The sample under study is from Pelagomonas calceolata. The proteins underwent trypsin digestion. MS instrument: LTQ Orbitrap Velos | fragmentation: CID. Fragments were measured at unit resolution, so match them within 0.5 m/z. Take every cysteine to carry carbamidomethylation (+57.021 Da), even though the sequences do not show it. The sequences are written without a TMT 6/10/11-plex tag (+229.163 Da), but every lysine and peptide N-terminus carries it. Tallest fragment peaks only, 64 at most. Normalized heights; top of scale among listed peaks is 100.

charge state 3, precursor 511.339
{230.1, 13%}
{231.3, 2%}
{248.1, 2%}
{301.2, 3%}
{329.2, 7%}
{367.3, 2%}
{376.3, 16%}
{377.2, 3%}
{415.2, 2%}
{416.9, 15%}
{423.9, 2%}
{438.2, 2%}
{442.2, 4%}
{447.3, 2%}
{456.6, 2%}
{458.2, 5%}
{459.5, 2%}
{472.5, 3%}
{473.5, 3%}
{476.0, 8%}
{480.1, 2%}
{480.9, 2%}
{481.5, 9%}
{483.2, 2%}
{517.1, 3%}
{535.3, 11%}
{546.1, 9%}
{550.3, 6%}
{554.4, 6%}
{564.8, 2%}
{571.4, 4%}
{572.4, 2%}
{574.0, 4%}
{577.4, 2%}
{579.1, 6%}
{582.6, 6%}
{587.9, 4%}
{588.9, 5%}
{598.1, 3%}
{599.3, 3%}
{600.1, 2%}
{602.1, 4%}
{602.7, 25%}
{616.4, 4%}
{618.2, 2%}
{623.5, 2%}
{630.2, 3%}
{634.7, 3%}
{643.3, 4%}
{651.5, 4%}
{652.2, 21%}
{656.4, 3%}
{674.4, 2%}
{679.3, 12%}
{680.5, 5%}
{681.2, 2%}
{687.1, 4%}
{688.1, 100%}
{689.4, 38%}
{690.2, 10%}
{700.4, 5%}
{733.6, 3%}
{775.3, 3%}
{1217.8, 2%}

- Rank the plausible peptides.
  VIEEVKK
P(correct): 99%

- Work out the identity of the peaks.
  376.3  y1
733.6  y2
416.9  y3(2+)
481.5  y4(2+)
546.1  y5(2+)
602.7  y6(2+)
329.2  b1
442.2  b2
571.4  b3
700.4  b4
301.2  a1
377.2  y1+i

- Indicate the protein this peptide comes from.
  Eukaryotic translation initiation factor 3 subunit C (PCAL00307_LOCUS4347, A0A7S4E4E4), residues 267 to 273.

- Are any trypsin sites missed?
  The peptide has 1, after K6.